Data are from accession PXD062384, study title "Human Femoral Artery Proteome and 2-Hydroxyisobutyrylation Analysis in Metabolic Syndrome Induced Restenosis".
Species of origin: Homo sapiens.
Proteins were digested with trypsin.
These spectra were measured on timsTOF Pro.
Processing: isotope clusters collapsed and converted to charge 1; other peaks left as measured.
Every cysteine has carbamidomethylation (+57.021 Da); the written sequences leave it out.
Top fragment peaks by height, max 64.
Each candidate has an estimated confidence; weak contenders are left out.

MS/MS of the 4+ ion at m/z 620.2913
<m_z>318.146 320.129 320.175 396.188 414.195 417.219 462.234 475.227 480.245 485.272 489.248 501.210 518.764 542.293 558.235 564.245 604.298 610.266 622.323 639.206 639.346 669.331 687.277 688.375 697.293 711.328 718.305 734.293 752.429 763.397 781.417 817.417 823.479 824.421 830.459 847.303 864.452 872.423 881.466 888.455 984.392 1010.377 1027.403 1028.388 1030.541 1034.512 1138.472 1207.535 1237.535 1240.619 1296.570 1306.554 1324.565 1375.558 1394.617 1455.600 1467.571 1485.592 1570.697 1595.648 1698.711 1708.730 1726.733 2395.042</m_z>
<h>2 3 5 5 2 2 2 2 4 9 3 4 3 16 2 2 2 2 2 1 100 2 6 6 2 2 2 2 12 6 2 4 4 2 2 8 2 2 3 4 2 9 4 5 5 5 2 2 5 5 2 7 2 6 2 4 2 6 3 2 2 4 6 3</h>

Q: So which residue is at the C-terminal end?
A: It is lysine (K).

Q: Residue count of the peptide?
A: 22 residues in total.

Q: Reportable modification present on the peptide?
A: No modification to report.

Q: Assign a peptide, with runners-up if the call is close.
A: {"HEAYGECYKVSCLEIPGPSGPK": 0.99}

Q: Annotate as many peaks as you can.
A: 320.129 (b3-H2O), 320.175 (y7++), 396.188 (int(PGPSG)), 485.272 (y5), 501.210 (b4), 542.293 (y6), 558.235 (b5), 610.266 (b10-H2O++), 622.323 (y7-NH3), 639.346 (y7), 687.277 (b6), 734.293 (b12-NH3++), 752.429 (y8), 847.303 (b7), 864.452 (y9-NH3), 881.466 (y9), 1010.377 (b8), 1138.472 (b9), 1237.535 (b10), 1296.570 (a11), 1306.554 (b11-H2O), 1324.565 (b11), 1467.571 (b12-NH3), 1708.730 (b14-H2O), 1726.733 (b14)

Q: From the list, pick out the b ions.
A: b4, b5, b6, b7, b8, b9, b10, b11 and b14.

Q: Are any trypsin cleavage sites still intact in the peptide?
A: Yes; the enzyme missed 1, after K9.